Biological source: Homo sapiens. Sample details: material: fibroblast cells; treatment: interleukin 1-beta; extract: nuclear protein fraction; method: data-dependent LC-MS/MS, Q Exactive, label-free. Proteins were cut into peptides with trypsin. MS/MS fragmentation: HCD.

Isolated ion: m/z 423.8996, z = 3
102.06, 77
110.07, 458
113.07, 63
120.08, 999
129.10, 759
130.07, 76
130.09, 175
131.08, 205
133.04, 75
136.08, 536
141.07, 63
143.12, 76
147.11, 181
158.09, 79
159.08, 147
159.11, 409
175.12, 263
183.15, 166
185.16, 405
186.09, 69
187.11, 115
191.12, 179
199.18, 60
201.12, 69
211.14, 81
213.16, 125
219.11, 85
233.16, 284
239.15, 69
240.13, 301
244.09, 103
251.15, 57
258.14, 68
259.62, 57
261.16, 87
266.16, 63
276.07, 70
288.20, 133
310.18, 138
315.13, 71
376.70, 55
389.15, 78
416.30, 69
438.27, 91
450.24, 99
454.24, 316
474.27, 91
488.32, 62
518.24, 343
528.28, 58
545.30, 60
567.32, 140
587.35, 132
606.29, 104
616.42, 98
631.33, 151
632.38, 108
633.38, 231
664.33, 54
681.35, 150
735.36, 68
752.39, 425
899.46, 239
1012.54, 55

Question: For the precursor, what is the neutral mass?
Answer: The m/z less the proton mass (1.00728), all multiplied by 3, is 1268.677 Da.

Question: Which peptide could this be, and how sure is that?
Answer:
1. ASVLFANEKYK 99%

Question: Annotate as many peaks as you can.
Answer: 147.11 y1 | 310.18 y2 | 438.27 y3 | 567.32 y4 | 681.35 y5 | 752.39 y6 | 376.70 y6^2 | 899.46 y7 | 450.24 y7^2 | 1012.54 y8 | 159.08 b2 | 258.14 b3 | 129.10 y1-H2O | 130.09 y1-NH3 | 664.33 y5-NH3 | 735.36 y6-NH3 | 141.07 b2-H2O | 240.13 b3-H2O | 131.08 a2 | 315.13 internal ANE | 102.06 imm(E) | 120.08 imm(F) | 136.08 imm(Y)